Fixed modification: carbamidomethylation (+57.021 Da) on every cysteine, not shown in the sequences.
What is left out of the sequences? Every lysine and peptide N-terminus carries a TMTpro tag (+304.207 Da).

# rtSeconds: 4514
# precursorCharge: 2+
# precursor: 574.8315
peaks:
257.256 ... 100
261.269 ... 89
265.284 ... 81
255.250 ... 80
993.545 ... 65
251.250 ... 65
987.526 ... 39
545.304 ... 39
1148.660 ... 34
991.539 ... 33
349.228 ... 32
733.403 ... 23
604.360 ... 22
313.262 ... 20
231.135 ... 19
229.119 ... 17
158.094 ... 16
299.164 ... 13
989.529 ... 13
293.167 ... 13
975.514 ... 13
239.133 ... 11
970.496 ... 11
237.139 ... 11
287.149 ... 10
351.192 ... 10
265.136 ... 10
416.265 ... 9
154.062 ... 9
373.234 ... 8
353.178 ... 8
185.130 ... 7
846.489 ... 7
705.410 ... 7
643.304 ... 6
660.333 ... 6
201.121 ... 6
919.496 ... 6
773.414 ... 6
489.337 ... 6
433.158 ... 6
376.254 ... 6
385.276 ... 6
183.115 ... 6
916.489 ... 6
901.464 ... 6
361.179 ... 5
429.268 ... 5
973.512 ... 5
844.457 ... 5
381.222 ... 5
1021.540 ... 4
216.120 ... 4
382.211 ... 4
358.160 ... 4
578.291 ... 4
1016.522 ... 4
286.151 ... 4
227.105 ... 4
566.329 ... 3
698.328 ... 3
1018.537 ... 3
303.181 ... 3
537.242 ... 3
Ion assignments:
303.181,y2
416.265,y3
545.304,y4
660.333,y5
773.414,y6
376.254,b1
489.337,b2
604.360,b3
733.403,b4
846.489,b5
158.094,y1-NH3
286.151,y2-NH3
643.304,y5-NH3
705.410,a4
566.329,prec-NH3²⁺
1148.660,prec
Candidate peptides:
- ALDELQR (90%)
PTMs: only the fixed ones
Theoretical neutral mass: 1147.6522 Da
Share of listed intensity explained: 18%

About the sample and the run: Sample source (organism): Cricetulus griseus. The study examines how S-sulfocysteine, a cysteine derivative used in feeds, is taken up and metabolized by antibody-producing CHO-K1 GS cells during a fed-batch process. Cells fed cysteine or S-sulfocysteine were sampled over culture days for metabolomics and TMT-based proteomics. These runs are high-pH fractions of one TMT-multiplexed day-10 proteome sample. Conditions of this sample: run type: fraction series; strain: CHO-K1 GS; material: cells; extract: tryptic peptides, high pH reversed-phase fraction; fraction: fraction 1. The digesting enzyme was trypsin. The instrument in this experiment was timsTOF Pro.